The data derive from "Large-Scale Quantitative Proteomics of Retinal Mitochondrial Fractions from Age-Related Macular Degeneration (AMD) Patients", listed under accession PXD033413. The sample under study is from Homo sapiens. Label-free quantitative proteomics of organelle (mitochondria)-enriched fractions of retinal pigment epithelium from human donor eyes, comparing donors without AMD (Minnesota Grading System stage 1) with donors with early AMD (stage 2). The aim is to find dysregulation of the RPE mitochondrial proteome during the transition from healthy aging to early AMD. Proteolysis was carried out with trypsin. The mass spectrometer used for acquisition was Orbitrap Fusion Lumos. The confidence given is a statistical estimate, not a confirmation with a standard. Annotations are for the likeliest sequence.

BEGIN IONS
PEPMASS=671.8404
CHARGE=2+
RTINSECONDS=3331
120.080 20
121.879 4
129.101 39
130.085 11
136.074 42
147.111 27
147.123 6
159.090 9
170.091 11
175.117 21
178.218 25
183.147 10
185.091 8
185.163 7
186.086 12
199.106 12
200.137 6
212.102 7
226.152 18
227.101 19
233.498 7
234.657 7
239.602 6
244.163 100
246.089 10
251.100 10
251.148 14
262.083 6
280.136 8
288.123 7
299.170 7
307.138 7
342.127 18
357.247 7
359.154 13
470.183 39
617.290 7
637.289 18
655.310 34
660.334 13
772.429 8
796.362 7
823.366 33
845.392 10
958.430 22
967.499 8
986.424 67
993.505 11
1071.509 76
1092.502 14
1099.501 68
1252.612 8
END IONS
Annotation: 147.111 y1 +K, 244.163 y2 +P, 357.247 y3 +I, 637.289 b5, 823.366 b6 +W, 986.424 b7 +Y, 1099.501 b8 +I, 129.101 y1-H2O, 130.085 y1-NH3, 226.152 y2-H2O, 958.430 a7, 1071.509 a8, 136.074 Imm-Y, 159.090 Imm-W
Candidates, best first:
#1 RTSYEWYIPK	secure, 99%
Theoretical neutral mass: 1341.6717 Da
Error: -4.1 ppm
Share of listed intensity explained: 55%
Bond coverage: 5 of 9
Neutral mass: 1341.666 Da